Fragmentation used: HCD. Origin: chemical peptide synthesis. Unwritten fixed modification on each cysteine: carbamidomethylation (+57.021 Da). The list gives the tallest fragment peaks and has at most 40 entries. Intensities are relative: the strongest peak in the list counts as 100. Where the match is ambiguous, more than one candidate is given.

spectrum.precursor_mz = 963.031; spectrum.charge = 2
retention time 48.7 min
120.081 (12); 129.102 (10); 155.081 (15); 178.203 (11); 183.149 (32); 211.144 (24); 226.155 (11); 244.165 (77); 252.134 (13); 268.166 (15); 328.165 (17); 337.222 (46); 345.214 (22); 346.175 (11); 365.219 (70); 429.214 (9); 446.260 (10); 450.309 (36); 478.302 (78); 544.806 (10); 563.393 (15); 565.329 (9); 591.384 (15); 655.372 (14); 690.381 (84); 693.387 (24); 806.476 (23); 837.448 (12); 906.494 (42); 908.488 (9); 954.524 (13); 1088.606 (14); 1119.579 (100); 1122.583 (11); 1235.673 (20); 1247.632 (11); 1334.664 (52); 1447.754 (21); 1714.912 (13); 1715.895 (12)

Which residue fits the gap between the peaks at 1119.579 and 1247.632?
Gap: 128.053 | Match: glutamine (Q) | Residue mass: 128.059

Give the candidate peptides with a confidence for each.
IPGPIISQPNAFPFTTPK, 99%

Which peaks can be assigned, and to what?
120.081: immonium F, 129.102: y1-H2O, 155.081: internal PG, 183.149: a2, 211.144: b2, 226.155: y2-H2O, 244.165: y2, 252.134: internal PGP, 268.166: b3, 328.165: internal PFT-H2O, 337.222: a4, 345.214: y3, 346.175: internal PFT, 365.219: b4, 446.260: y4, 450.309: a5, 478.302: b5, 563.393: a6, 591.384: b6, 690.381: y6, 806.476: b8, 837.448: y7, 906.494: y17 2+, 908.488: y8, 954.524: precursor-NH3 2+, 1088.606: b11, 1119.579: y10, 1235.673: b12, 1247.632: y11, 1334.664: y12, 1447.754: y13, 1714.912: y16

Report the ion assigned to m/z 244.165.
What appears at m/z 244.165 is y2, namely the last 2 residues (PK), charge 1+.

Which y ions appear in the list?
y2, y3, y4, y6, y7, y8, y10, y11, y12, y13, y16 and y17.